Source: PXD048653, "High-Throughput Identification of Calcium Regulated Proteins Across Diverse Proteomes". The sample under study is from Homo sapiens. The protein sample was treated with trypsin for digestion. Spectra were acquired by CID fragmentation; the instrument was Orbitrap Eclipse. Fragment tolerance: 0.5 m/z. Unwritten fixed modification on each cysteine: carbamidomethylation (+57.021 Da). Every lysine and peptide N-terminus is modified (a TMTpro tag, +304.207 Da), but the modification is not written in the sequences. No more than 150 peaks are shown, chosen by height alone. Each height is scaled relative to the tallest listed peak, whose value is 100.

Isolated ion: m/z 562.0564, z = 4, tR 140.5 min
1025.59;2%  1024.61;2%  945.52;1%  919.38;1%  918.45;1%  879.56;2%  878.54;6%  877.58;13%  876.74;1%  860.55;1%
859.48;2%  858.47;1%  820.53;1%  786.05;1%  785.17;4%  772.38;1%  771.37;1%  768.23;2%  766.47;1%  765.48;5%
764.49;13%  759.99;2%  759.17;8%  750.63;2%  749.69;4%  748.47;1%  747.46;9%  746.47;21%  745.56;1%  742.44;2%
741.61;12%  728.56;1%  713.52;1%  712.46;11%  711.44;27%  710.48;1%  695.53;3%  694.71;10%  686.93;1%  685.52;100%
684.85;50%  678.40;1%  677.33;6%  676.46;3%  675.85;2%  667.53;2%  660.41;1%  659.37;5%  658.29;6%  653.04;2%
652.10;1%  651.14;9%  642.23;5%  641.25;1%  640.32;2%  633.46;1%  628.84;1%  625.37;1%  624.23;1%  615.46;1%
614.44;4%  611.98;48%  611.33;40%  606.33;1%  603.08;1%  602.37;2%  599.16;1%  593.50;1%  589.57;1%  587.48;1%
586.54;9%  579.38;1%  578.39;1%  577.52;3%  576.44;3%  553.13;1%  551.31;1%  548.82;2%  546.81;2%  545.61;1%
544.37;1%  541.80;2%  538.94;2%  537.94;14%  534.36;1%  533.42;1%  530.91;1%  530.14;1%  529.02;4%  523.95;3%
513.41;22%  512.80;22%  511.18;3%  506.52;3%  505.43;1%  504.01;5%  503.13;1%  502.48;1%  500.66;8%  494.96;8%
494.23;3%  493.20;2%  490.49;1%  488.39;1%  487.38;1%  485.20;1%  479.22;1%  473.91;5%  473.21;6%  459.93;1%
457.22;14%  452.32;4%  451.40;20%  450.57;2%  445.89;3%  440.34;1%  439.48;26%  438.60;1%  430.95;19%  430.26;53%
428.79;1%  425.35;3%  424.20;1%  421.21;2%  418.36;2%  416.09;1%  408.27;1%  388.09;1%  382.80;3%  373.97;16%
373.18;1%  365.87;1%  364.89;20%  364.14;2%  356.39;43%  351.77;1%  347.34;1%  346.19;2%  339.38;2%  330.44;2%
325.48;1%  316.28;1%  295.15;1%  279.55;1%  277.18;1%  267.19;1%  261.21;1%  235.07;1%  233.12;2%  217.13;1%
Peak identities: y1 451.40; y2 614.44; y3 711.44; y3²⁺ 356.39; y6²⁺ 537.94; y7²⁺ 611.33; y8²⁺ 684.85; y9²⁺ 741.61; y10²⁺ 785.17; b1 418.36; b3 576.44; b4 677.33; b5 764.49; b6 877.58; b6²⁺ 439.48; b7 1024.61; b7²⁺ 512.80; b8²⁺ 586.54; b9²⁺ 651.14; b10²⁺ 694.71; b5-H2O 746.47; b6-H2O 859.48; b11-H2O²⁺ 759.17; y1 13C 452.32; y2 13C 615.46; b4 13C 678.40; y3 13C 712.46; b5-H2O 13C 747.46; b5 13C 765.48; b6-H2O 13C 860.55; b6 13C 878.54
Sequence: ISATSIFFESM(+15.99)PYK, very high, 99%
PTMs: oxidation on M11
Theoretical neutral mass: 2244.1997 Da
Precursor mass error: -1.4 ppm
Matched intensity: 45%
Bond coverage: 12 of 13
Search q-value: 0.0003
Neutral mass: 2244.196 Da
Residues whose order the peaks leave open: S2-A3